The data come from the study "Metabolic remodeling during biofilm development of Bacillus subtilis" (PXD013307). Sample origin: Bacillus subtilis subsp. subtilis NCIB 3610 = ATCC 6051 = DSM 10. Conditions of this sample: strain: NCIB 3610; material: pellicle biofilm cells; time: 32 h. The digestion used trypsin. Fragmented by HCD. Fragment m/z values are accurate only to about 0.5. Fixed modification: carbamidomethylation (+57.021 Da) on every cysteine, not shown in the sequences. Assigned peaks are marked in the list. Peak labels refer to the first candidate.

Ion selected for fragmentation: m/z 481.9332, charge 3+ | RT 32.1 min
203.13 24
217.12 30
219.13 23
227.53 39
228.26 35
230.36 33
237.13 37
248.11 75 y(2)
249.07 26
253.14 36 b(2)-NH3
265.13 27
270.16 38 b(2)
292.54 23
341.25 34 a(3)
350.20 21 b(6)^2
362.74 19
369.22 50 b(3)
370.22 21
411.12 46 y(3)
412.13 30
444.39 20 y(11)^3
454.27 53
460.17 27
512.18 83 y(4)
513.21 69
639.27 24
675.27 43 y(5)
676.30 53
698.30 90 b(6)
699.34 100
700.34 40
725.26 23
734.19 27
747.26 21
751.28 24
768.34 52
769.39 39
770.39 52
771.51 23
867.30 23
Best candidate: IRVITDAYTYTK, secure, 99%
Molecular formula: C66H106N16O20; Precursor error: +0.6 ppm; Bond coverage: 8 of 11; From protein: Cell wall-binding protein YqgA (yqgA, P54484); Position in protein: 44-55; Neutral mass: 1442.778 Da; Order taken from the database: I4-D6, T11-K12